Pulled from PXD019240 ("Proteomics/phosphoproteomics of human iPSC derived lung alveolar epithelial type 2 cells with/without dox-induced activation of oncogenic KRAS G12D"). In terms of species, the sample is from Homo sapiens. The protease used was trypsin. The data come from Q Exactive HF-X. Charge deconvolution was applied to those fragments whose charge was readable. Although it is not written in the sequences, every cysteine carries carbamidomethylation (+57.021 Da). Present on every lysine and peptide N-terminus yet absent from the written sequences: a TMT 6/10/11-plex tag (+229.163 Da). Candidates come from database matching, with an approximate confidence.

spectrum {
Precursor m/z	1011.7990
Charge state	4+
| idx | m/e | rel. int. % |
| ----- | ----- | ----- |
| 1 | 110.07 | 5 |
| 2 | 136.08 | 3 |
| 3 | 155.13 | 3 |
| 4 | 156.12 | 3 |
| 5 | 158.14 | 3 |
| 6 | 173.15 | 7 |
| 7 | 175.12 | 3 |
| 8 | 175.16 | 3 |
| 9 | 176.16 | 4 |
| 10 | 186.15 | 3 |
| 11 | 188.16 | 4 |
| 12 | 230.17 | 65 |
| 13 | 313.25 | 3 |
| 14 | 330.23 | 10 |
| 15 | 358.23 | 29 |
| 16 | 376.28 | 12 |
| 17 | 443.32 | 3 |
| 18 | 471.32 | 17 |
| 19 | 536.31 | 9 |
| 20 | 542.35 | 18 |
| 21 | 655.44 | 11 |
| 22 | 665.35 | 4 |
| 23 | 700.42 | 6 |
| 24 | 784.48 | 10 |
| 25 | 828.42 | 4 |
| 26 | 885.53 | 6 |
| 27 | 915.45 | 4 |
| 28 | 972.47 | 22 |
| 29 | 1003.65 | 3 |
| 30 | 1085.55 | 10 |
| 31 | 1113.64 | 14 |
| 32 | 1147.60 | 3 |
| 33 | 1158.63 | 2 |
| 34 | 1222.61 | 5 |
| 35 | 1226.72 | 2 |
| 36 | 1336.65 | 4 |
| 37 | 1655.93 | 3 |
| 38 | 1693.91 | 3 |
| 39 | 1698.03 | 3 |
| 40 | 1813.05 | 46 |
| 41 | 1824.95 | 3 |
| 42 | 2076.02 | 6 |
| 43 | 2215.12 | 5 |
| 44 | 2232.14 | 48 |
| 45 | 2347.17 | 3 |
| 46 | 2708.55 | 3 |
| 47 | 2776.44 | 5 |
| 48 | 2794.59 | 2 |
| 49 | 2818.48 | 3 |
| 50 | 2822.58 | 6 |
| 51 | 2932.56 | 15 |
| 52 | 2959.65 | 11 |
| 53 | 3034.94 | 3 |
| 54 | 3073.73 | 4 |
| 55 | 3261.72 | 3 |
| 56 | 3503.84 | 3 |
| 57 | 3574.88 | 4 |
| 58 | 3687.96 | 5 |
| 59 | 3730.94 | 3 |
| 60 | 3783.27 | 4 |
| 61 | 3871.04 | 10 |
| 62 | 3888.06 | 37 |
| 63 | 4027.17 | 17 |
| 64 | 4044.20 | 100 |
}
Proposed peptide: QLALETIDINKDPYFMKNHLGSYECK 0.99
PTMs: only the fixed ones
Molecular formula: C171[13C]16H295N39[15N]4O51S2
Error: -0.1 ppm
Explained intensity: 75%
Bonds covered: 21 of 25
Precursor neutral mass: 4043.167 Da
Stretches of unproven order: I7-D8, N10-K11, P13-F15
Annotation:
| m/z | ion |
|---|---|
| 376.28 | y1 |
| 536.31 | y2 |
| 665.35 | y3 |
| 828.42 | y4 |
| 915.45 | y5 |
| 972.47 | y6 |
| 1085.55 | y7 |
| 1222.61 | y8 |
| 1336.65 | y9 |
| 1693.91 | y10 |
| 1824.95 | y11 |
| 2232.14 | y14 |
| 2347.17 | y15 |
| 2818.48 | y17 |
| 358.23 | b1 |
| 471.32 | b2 |
| 542.35 | b3 |
| 655.44 | b4 |
| 784.48 | b5 |
| 885.53 | b6 |
| 1113.64 | b8 |
| 1226.72 | b9 |
| 1698.03 | b11 |
| 1813.05 | b12 |
| 2708.55 | b17 |
| 2822.58 | b18 |
| 2959.65 | b19 |
| 2215.12 | y14-NH3 |
| 330.23 | a1 |
| 443.32 | a2 |
| 2794.59 | a18 |
| 4044.20 | parent |
| 700.42 | internal DINK |
| 110.07 | Imm-H |
| 136.08 | Imm-Y |
| 230.17 | tag ion |